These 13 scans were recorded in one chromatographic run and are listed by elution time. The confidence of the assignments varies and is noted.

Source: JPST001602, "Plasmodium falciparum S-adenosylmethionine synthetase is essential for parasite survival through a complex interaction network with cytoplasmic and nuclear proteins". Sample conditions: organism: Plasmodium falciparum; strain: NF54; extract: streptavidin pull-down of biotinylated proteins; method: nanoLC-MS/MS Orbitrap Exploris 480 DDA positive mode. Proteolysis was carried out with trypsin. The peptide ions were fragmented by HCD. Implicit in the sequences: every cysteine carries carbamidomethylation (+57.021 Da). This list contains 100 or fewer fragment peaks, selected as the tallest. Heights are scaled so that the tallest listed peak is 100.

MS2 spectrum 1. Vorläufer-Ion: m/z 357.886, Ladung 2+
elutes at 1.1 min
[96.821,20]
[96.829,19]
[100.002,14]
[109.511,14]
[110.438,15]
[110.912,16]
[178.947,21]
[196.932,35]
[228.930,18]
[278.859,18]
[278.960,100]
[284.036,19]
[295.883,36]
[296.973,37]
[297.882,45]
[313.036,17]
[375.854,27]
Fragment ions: none
Match: no confident match

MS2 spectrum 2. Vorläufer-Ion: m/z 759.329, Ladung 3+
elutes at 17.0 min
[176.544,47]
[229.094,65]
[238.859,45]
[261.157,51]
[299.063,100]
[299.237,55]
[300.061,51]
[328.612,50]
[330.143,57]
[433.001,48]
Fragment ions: y2 +NK at 261.16; b2 +NN at 229.09; b3 +T at 330.14
Match: NNTYEYKDDKDYTSYDNK (confidence 0.60) or something else (confidence 0.40)

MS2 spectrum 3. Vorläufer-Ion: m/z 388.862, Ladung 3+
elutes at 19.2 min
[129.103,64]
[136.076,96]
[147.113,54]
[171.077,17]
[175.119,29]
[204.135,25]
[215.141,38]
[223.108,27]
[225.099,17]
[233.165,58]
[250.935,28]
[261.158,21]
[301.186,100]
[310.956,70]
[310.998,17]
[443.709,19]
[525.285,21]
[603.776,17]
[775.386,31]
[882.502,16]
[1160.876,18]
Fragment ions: y1 +K at 147.11; y2 +G at 204.14; y3 +P at 301.19; y5 +SH at 525.29; y7 +SY at 775.39; b2 +FL at 261.16; y1-H2O at 129.10; y8-H2O^2+ at 443.71; a2 at 233.17; internal-SH at 225.10; Y immonium at 136.08
Match: FLESYSHPGK (confidence 0.95)
Molecular formula: C54H77N13O16

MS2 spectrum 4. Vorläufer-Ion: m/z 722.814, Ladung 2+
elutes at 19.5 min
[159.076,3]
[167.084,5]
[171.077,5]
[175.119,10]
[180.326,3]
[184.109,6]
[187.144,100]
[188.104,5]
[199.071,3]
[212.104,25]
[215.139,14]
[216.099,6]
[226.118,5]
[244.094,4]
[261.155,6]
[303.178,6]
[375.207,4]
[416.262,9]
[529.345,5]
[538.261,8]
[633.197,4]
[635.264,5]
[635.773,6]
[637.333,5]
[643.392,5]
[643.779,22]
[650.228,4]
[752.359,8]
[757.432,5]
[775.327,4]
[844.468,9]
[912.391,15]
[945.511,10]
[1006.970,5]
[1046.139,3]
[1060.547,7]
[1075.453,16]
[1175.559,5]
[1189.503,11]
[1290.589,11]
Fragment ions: none
Match: no confident match

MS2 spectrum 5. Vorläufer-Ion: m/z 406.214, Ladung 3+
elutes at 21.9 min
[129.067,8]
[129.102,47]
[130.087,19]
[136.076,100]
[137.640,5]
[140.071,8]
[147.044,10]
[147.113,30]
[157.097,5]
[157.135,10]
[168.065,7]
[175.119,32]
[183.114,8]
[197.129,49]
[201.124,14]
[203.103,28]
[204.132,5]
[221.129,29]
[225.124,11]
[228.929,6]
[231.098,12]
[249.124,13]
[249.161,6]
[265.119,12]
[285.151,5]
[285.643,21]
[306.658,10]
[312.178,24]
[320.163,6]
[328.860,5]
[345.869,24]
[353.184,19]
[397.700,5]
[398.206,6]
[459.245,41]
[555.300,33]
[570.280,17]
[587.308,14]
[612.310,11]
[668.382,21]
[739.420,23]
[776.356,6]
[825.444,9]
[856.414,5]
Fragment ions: none
Match: unidentified

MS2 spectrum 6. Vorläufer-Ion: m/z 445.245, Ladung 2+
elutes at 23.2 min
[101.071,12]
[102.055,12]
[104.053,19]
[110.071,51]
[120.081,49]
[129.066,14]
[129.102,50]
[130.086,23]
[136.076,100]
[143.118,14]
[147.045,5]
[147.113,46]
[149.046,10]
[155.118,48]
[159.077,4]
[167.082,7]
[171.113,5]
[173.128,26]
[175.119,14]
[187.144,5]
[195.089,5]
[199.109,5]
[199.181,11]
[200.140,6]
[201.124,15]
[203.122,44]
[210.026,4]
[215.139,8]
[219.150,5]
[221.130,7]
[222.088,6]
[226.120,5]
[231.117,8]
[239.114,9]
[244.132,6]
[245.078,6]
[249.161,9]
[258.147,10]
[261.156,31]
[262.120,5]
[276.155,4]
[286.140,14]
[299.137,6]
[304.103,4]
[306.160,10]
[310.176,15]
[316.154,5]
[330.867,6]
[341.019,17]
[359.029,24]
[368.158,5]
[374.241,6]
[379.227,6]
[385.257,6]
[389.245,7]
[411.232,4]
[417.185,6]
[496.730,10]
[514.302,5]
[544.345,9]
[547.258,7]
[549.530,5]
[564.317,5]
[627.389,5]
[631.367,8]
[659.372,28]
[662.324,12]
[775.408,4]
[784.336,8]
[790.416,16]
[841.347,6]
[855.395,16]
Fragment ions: y1 +K at 147.11; y2 +N at 261.16; y3 +I at 374.24; y5 +GL at 544.35; y6 +D at 659.37; y7 +M at 790.42; b2 +VM at 231.12; y1-H2O at 129.10; y1-NH3 at 130.09; y2-NH3 at 244.13; a2 at 203.12; internal-DGL at 286.14; M immonium at 104.05
Match: VMDGLINK (confidence 0.95)
Molecular formula: C38H68N10O12S

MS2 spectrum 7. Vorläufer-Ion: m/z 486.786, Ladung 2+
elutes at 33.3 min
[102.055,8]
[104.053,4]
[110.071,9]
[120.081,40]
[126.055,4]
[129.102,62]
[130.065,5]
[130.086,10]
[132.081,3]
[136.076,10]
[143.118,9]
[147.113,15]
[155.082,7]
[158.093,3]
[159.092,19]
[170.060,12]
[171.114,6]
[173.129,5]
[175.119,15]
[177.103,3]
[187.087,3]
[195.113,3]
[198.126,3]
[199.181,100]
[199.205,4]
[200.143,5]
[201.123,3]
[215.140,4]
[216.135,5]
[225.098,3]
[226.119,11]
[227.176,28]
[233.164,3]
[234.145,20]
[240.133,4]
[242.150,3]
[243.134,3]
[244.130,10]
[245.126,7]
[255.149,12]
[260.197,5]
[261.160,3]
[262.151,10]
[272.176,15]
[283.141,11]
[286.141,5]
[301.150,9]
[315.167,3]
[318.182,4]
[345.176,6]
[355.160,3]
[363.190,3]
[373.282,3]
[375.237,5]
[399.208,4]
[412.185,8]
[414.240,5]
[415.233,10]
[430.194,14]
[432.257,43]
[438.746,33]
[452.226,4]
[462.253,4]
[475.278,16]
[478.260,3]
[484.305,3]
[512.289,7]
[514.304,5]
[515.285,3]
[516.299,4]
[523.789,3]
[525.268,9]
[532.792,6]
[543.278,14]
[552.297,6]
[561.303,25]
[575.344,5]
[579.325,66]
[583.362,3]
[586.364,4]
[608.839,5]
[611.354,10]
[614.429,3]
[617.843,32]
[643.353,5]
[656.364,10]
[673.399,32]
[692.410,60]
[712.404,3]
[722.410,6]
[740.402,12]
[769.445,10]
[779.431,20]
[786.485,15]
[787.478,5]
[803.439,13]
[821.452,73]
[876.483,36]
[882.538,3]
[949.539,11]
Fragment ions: y1 +K at 147.11; y2 +N at 261.16; y3 +G at 318.18; y4^2+ +I at 216.14; y6 +NK at 673.40; y7 +I at 786.49; y1-H2O at 129.10; y1-NH3 at 130.09; y2-NH3 at 244.13; y3-NH3 at 301.15; y4-NH3 at 414.24; y6-NH3 at 656.36; a2 at 272.18; W immonium at 159.09
Match: WINKIGNK (confidence 0.90)
Molecular formula: C45H73N13O11
Probably mixed in: LIIGDKEIFGISR, 3+, precursor 487.62. Ions: y1 at 175.12; b2 at 227.18; y2 at 262.15; y3 at 375.24; y4 at 432.26; y5 at 579.33; y6 at 692.41; b7 at 769.45; y7 at 821.45

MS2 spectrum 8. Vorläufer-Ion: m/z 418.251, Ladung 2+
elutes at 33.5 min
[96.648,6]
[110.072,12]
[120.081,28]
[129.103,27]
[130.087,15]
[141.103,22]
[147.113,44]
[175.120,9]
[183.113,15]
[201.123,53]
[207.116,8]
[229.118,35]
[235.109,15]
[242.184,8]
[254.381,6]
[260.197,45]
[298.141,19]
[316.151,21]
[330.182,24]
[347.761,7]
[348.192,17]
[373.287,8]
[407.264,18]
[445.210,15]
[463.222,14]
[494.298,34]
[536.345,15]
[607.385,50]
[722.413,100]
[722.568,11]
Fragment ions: y1 +K at 147.11; y2 +L at 260.20; y3 +F at 407.26; y4 +S at 494.30; y5 +I at 607.39; y6 +D at 722.41; b2 +ID at 229.12; y1-H2O at 129.10; y1-NH3 at 130.09; y2-H2O at 242.18; a2 at 201.12; internal-SF at 235.11; internal-DIS-H2O at 298.14; internal-DIS at 316.15; internal-ISF-H2O at 330.18; internal-ISF at 348.19; internal-DISF at 463.22; F immonium at 120.08
Match: IDISFLK (confidence 0.60) or LDSLFIK (confidence 0.35)

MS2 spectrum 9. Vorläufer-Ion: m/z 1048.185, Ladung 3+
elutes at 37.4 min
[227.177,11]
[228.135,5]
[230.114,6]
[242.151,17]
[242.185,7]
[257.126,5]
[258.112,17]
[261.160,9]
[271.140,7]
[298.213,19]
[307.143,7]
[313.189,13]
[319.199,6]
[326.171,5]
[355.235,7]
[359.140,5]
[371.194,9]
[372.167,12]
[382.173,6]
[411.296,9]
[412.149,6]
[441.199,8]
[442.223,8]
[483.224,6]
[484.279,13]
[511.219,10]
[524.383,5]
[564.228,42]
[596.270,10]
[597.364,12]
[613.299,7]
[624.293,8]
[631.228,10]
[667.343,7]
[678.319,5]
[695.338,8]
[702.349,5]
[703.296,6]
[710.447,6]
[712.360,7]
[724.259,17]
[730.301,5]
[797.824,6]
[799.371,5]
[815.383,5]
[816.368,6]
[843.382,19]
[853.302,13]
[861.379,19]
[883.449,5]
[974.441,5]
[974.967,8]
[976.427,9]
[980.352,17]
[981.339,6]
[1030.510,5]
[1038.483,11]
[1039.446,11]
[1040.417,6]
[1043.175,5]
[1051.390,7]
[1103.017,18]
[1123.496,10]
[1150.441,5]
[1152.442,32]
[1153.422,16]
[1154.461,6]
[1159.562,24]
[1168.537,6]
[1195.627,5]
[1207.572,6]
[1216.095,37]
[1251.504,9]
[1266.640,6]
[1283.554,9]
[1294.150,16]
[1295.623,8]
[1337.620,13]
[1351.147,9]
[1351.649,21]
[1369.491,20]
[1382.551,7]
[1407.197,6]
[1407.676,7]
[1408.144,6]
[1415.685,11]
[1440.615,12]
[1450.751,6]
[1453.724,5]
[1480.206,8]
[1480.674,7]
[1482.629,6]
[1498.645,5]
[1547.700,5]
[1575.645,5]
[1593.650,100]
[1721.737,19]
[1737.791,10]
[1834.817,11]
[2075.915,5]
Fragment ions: none
Match: none found

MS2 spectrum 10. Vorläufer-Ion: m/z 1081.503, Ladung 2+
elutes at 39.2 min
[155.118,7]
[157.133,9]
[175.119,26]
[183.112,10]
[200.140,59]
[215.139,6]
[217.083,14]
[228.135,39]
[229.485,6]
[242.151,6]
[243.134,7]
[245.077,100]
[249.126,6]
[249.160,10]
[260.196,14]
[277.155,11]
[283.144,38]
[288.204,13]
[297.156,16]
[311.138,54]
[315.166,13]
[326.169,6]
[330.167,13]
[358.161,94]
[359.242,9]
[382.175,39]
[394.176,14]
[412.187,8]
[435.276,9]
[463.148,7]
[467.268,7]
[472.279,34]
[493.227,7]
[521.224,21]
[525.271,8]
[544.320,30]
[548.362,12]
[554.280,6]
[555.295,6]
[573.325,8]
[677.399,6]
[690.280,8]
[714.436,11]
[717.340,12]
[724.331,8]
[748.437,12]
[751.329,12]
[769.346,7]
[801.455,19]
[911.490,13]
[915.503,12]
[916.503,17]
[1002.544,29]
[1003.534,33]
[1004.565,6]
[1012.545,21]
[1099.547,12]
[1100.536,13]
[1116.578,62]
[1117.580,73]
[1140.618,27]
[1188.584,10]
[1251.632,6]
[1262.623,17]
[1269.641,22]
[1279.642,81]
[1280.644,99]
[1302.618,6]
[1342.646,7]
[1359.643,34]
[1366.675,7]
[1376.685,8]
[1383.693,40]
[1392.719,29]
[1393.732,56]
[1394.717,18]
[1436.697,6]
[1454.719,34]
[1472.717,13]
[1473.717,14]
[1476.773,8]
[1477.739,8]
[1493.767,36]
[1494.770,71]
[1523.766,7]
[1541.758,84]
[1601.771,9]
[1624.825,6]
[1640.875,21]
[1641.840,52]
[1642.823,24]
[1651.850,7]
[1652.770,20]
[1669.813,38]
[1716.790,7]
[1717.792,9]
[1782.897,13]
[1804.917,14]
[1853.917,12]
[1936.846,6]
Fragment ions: none
Match: unknown

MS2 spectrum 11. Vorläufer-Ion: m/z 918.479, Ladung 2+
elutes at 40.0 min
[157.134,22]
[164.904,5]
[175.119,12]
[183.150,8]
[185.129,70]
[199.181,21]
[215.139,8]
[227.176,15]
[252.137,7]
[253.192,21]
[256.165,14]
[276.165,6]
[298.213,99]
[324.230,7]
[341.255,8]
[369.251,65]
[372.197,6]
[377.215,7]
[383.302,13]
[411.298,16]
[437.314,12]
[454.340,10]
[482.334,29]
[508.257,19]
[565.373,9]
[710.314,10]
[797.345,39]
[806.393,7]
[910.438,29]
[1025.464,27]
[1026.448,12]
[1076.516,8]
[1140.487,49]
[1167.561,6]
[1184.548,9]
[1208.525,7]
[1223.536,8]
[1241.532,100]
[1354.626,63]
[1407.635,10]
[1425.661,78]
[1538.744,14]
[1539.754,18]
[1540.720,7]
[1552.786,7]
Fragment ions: none
Match: no peptide assigned

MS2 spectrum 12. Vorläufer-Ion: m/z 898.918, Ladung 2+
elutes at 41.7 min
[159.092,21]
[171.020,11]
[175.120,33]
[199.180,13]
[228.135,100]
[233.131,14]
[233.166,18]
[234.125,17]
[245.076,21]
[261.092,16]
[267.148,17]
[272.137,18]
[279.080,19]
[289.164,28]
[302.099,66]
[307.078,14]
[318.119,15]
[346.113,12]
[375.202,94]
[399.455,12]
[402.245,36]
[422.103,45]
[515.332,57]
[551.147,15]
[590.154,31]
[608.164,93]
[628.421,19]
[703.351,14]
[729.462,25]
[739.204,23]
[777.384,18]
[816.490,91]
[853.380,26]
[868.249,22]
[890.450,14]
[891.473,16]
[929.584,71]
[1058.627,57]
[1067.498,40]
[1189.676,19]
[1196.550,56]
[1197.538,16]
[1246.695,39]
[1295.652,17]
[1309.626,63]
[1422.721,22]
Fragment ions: none
Match: no reliable match

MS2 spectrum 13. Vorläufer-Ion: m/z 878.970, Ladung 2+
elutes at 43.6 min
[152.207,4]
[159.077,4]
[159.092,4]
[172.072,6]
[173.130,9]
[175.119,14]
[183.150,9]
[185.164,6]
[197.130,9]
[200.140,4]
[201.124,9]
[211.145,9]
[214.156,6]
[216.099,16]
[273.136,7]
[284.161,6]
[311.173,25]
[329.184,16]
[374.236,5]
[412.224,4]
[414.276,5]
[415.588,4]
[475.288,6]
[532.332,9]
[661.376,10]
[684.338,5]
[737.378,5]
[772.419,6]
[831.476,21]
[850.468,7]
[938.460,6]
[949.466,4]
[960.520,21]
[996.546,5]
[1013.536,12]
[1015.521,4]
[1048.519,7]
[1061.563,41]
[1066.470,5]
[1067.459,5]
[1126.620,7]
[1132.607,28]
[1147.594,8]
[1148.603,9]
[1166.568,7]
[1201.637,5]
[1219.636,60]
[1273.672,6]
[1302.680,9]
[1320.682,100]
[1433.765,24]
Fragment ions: none
Match: unassigned
A peptide near this m/z would explain some peaks: SLGNNFLYIFDTNIK, 2+, precursor 879.96. Ions: b2 at 201.12; y4 at 475.29; y6 at 737.38; y7 at 850.47; y8 at 1013.54; y9 at 1126.62